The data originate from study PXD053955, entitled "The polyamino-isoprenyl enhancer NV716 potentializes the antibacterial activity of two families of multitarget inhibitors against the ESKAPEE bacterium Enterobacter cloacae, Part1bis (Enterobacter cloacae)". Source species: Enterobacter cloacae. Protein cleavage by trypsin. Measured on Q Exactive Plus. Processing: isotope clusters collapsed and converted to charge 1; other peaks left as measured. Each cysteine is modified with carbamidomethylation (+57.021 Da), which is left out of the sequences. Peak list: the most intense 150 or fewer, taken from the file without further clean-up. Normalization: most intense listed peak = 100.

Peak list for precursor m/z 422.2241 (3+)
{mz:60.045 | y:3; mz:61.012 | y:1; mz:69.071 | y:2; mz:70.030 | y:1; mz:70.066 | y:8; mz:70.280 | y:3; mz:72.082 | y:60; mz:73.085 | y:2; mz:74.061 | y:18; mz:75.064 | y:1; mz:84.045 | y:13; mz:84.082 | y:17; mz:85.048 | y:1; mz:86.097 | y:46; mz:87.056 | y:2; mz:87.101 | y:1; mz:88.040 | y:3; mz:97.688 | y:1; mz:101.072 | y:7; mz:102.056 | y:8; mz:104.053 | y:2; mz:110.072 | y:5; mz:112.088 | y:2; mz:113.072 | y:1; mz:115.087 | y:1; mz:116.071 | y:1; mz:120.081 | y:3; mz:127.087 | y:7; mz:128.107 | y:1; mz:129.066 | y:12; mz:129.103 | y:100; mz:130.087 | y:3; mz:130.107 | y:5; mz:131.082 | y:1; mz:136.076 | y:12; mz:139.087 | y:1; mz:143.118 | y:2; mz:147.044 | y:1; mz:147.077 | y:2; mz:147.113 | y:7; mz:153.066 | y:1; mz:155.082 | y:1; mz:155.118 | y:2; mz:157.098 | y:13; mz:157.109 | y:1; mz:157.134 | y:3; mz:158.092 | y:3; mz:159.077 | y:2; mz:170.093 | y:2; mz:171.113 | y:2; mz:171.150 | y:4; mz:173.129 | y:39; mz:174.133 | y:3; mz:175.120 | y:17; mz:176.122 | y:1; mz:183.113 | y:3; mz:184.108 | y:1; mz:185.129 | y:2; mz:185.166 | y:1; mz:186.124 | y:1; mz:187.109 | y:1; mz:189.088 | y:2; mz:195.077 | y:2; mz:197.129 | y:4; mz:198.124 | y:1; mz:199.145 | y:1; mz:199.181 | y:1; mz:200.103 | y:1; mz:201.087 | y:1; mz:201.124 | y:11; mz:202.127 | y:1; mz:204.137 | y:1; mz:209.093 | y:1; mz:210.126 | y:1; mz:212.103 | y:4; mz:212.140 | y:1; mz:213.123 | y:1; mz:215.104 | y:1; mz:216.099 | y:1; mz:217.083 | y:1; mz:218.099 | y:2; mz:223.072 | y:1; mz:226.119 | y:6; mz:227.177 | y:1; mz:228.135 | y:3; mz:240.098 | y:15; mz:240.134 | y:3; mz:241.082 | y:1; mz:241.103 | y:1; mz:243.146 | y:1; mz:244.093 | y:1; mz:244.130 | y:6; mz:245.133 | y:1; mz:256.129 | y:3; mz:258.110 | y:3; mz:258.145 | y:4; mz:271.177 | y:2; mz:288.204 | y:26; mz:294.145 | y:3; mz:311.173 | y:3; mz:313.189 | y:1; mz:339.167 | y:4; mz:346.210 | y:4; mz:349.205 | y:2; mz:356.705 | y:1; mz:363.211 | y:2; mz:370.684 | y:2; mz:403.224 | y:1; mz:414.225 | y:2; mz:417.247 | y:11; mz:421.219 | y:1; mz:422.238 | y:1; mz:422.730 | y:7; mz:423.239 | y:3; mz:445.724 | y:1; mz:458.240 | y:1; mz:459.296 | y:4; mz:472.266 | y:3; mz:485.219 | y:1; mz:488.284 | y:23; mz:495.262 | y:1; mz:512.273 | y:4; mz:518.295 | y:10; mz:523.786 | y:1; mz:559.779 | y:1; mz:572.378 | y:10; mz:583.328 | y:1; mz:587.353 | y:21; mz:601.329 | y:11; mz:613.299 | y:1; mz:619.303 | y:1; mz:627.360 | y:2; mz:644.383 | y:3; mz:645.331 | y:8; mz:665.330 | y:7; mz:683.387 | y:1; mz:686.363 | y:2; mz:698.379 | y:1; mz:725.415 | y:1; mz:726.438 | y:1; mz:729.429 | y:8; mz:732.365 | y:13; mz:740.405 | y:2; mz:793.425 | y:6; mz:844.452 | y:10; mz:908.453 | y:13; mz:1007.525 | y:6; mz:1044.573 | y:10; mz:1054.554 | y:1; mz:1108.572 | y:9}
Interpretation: GVTVDKM[Oxidation]TELR
Estimated confidence: 99%
Alternative assignments: none
PTMs: oxidation on M7; Monoisotopic mass: 1263.6493 Da; Precursor mass error: +0.9 ppm; Intensity explained: 62%; Bonds covered: 9 of 10; Protein match: Large ribosomal subunit protein uL10 (rplJ, A0A157JL04); Protein positions: 32-42; Species: Enterobacter cloacae; Neutral mass: 1263.650 Da; Order not shown by the fragments: G1-V2
Matched peaks:
  72.082 imm V
  73.085 imm V 13C
  74.061 imm T
  75.064 imm T 13C
  84.045 imm E-H2O
  84.082 imm K-NH3
  85.048 imm E-H2O 13C
  86.097 imm L/I
  87.101 imm L/I 13C
  88.040 imm D
  102.056 imm E
  104.053 imm M
  112.088 imm R-NH3
  129.103 a2
  130.107 a2 13C
  139.087 b2-H2O
  157.098 b2
  157.109 y1-H2O
  158.092 y1-NH3
  173.129 internal VT-CO
  174.133 internal VT-CO 13C
  175.120 y1
  176.122 y1 13C
  183.113 internal VT-H2O
  187.109 internal VD-CO
  201.124 internal VT
  202.127 internal VT 13C
  215.104 internal VD
  240.134 b3-H2O
  244.130 internal DK
  245.133 internal DK 13C
  258.145 b3
  271.177 y2-NH3
  288.204 y2
  417.247 y3
  445.724 y7-H2O^2+
  495.262 y8-H2O^2+
  518.295 y4
  601.329 y5-CH4SO
  665.330 y5
  729.429 y6-CH4SO
  793.425 y6
  844.452 y7-CH4SO
  908.453 y7
  1007.525 y8
  1044.573 y9-CH4SO
  1108.572 y9